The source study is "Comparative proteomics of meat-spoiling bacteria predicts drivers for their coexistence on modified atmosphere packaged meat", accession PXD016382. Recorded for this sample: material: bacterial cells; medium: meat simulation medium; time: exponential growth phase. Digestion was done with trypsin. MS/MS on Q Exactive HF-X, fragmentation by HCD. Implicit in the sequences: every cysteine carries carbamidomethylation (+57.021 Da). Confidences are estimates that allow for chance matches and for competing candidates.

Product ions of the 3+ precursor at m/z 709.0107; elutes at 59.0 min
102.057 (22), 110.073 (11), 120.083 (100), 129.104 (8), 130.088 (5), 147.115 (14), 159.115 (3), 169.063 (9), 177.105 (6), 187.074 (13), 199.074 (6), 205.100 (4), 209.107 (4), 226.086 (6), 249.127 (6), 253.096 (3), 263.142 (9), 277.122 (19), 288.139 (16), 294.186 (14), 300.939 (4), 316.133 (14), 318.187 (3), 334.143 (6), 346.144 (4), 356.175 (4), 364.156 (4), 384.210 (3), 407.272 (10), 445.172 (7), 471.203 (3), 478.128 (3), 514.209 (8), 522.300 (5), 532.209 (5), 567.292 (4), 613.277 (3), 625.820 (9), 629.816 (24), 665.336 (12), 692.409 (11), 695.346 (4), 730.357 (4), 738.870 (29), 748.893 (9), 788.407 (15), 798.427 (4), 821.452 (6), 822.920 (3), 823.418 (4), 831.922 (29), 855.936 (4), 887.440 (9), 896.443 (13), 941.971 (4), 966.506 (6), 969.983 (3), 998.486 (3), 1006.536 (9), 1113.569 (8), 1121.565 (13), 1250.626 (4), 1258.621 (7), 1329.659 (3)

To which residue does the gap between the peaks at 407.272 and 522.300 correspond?
It works out to 115.028, which fits aspartate (D) (residue mass 115.027).

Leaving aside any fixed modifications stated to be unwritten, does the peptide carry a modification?
The answer is no.

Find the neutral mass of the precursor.
Neutral mass = 3 × (m/z − 1.00728) = 2124.010 Da.

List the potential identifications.
EGFESVFAHDGQEGLDLFK
Chance of being right: 0.99

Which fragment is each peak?
  102.057 a1
  110.073 H immonium
  120.083 F immonium
  129.104 y1-H2O
  130.088 y1-NH3
  147.115 y1
  169.063 b2-H2O
  177.105 int(GF-CO)
  187.074 b2
  205.100 int(GF)
  209.107 int(AH)
  249.127 int(FE-CO)
  253.096 int(HD)
  277.122 int(FE)
  294.186 y2
  316.133 b3-H2O
  318.187 int(VFA)
  334.143 b3
  346.144 int(FES-H2O)
  356.175 int(FAH)
  364.156 int(FES)
  407.272 y3
  471.203 int(FAHD)
  522.300 y4
  532.209 b5-H2O
  629.816 y11(2+)
  665.336 y12(2+)
  692.409 y6
  730.357 y13-NH3(2+)
  738.870 y13(2+)
  788.407 y14(2+)
  821.452 y7
  822.920 y15-H2O(2+)
  823.418 y15-H2O(2+) M+1
  831.922 y15(2+)
  887.440 y16-H2O(2+)
  896.443 y16(2+)
  969.983 y17(2+)
  998.486 y18(2+)
  1006.536 y9
  1121.565 y10
  1258.621 y11
  1329.659 y12

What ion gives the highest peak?
m/z: 120.083 | Ion: F immonium | Description: the immonium ion of phenylalanine

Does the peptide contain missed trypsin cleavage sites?
None present.

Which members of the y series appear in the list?
y1, y2, y3, y4, y6, y7, y9, y10, y11, y12, y13, y14, y15, y16, y17 and y18.

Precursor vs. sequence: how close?
Referenced to the computed m/z of 709.0006, the error is +14.2 ppm.